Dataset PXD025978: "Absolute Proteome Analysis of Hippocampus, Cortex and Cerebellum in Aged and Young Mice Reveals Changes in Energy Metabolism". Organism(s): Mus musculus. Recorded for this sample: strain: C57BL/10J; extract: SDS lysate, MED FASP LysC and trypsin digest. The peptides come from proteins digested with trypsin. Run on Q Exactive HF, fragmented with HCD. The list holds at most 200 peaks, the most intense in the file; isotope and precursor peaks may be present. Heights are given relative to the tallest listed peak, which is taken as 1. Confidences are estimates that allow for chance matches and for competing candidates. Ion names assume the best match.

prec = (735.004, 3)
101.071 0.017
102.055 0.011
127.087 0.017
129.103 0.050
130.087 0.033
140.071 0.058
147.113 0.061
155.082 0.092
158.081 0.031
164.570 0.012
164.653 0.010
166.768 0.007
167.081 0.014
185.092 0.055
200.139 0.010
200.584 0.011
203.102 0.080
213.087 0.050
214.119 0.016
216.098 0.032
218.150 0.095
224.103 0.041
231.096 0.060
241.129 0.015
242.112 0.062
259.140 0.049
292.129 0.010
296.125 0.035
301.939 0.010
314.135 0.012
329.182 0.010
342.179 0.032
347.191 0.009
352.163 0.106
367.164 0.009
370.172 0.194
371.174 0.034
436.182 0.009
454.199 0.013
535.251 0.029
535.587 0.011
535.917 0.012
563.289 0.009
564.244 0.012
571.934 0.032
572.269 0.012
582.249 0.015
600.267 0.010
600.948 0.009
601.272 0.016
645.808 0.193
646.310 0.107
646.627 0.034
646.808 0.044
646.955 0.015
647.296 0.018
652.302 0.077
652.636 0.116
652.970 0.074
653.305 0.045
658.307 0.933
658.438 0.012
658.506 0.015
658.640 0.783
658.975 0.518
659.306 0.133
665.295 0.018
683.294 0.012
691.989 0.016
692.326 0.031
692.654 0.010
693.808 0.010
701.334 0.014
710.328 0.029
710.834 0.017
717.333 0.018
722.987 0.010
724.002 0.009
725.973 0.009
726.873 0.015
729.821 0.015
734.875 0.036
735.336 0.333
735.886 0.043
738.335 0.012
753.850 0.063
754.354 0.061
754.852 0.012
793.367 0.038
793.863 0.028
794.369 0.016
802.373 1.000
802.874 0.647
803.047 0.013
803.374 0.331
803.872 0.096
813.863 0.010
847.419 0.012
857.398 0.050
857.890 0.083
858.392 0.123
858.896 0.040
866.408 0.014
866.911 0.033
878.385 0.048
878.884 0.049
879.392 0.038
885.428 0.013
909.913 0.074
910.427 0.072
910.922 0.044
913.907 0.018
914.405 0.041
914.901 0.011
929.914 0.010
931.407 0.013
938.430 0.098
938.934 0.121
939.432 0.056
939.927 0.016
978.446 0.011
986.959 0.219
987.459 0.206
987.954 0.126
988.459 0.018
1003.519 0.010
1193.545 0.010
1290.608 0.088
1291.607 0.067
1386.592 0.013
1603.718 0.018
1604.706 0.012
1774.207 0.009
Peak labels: y1 = 147.113; y2 = 218.150; y3 = 347.191; y7 = 847.419; y9 = 1003.519; y11 = 1193.545; y12 = 1290.608; y12²⁺ = 645.808; y13²⁺ = 710.328; y14²⁺ = 753.850; y15 = 1603.718; y15²⁺ = 802.373; y16²⁺ = 866.408; y17²⁺ = 909.913; y18²⁺ = 938.430; y19²⁺ = 986.959; y19³⁺ = 658.307; y20³⁺ = 691.989; b2 = 231.096; b6 = 600.267; y1-H2O = 129.103; y1-NH3 = 130.087; y2-H2O = 200.139; y3-H2O = 329.182; y13-H2O²⁺ = 701.334; y15-H2O²⁺ = 793.367; y16-H2O²⁺ = 857.398; y16-NH3²⁺ = 857.890; y18-NH3²⁺ = 929.914; y19-NH3²⁺ = 978.446; b2-H2O = 213.087; b4-H2O = 367.164; b5-H2O = 454.199; b6-H2O = 582.249; a1 = 102.055; a2 = 203.102; a6 = 572.269; int. PG-CO = 127.087; int. PG = 155.082; int. PS-H2O = 167.081; int. PS = 185.092; int. SQ = 216.098; int. PGS-H2O = 224.103; int. PGS = 242.112; int. PSE-H2O = 296.125; int. PSE = 314.135; int. PGSQ = 370.172; immonium Q = 101.071; int. PGSQ isotope = 371.174; y12²⁺ isotope = 646.310; y12²⁺ 2nd isotope = 646.808; y19³⁺ isotope = 658.640; y19³⁺ 2nd isotope = 658.975; y19³⁺ 3rd isotope = 659.306; y20³⁺ isotope = 692.326; y13²⁺ isotope = 710.834; y14²⁺ isotope = 754.354; y14²⁺ 2nd isotope = 754.852; y15-H2O²⁺ isotope = 793.863; y15-H2O²⁺ 2nd isotope = 794.369; y15²⁺ isotope = 802.874; y15²⁺ 2nd isotope = 803.374; y15²⁺ 3rd isotope = 803.872; y16-NH3²⁺ isotope = 858.392; y16-NH3²⁺ 2nd isotope = 858.896; y18²⁺ isotope = 938.934; y18²⁺ 2nd isotope = 939.432; y18²⁺ 3rd isotope = 939.927; y19²⁺ isotope = 987.459; y19²⁺ 2nd isotope = 987.954; y19²⁺ 3rd isotope = 988.459; y12 isotope = 1291.607
Suggested sequence: ETPGSQPSEPCSGVSRQEEAK - 0.99
Modifications: none; Elemental formula: C88H143N27O37S; Calculated mass: 2201.9859 Da; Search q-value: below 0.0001; Precursor neutral mass: 2201.990 Da; Order not fixed by the main ion series: C11-S12, G13-V14, S15-E18